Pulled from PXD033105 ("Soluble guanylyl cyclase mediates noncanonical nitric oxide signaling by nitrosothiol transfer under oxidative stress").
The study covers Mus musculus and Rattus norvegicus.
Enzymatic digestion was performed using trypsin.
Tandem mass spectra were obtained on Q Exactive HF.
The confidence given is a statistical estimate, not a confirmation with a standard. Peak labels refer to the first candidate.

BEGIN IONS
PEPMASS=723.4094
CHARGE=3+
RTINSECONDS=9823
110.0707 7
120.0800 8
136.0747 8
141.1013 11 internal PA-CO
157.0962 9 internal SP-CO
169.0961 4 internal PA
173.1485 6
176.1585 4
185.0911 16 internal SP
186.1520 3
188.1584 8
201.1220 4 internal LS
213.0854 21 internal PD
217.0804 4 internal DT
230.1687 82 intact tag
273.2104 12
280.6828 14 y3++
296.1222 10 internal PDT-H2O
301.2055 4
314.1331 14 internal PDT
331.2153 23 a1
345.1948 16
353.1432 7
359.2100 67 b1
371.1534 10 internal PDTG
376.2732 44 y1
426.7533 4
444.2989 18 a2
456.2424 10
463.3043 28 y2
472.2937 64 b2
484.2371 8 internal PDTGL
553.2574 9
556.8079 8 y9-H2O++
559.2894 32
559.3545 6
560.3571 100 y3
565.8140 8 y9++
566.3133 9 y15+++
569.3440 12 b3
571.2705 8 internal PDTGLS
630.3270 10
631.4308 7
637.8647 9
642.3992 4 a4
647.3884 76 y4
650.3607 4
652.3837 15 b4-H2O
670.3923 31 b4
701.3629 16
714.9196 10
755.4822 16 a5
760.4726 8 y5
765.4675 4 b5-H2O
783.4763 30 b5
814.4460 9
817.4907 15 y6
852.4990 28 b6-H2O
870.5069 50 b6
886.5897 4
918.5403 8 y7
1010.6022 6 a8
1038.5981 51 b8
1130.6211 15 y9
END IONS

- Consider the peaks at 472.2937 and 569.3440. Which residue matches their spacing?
  Subtraction gives 97.0503, which matches the residue mass of proline (P) (97.0528).

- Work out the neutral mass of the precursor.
  Computed: 2167.206 Da. Method: (m/z − 1.00728) × 3.

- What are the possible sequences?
  (tmt)-ELPTLSPAPDTGLSPSK(tmt) (secure)